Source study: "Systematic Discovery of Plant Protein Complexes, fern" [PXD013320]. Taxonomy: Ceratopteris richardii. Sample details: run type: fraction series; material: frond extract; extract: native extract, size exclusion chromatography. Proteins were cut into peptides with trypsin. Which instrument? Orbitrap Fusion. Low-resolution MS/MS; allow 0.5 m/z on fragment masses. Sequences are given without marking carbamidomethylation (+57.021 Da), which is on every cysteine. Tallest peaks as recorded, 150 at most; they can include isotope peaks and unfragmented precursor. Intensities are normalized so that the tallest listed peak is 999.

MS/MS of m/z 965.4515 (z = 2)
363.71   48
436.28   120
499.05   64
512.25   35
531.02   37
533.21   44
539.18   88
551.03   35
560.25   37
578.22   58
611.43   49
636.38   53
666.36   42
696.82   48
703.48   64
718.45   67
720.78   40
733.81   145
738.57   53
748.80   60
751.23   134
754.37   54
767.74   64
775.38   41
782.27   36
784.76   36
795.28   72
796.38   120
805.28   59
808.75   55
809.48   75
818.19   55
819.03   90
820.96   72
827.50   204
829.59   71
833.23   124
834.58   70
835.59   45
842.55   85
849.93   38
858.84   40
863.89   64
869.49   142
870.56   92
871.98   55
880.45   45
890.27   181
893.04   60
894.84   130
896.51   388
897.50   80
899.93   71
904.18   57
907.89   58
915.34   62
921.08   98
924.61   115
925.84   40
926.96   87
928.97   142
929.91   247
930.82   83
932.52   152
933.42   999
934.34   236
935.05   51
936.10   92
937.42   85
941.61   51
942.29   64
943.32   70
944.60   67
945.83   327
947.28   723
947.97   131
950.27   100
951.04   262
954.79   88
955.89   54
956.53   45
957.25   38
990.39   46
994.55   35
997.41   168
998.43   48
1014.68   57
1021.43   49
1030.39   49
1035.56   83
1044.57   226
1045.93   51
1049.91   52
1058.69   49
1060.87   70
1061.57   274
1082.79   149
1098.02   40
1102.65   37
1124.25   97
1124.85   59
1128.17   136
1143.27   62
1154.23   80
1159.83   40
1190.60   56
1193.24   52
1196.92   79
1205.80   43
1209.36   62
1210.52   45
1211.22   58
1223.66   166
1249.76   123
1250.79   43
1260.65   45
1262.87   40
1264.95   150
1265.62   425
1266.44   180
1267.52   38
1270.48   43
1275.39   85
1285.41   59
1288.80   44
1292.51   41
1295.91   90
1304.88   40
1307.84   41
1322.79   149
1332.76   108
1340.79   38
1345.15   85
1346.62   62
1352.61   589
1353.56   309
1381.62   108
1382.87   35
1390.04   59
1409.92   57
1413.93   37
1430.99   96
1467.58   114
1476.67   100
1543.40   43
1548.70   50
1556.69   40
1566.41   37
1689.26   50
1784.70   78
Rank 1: FESTLSGM[Oxidation]QPDTALAM[Oxidation]AK [0.99]
Formula: C81H132N20O30S2
Precursor error: +1.3 ppm
Bonds covered: 7 of 17
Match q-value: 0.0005
Residues the ladder does not order: F1-E2, S3-L5, G7-M8, P10-A13, A15-K18
Marked peaks: {"436.28": "y4", "560.25": "b5-H2O", "578.22": "b5", "703.48": "y7-H2O", "827.50": "y16++", "869.49": "b8", "870.56": "b8 13C", "933.42": "y9", "934.34": "y9 13C", "997.41": "b9", "998.43": "b9 13C", "1044.57": "y10-NH3", "1061.57": "y10", "1190.60": "y11-H2O", "1265.62": "y12", "1266.44": "y12 13C", "1292.51": "b12-H2O", "1352.61": "y13", "1353.56": "y13 13C", "1381.62": "b13", "1476.67": "b14-H2O"}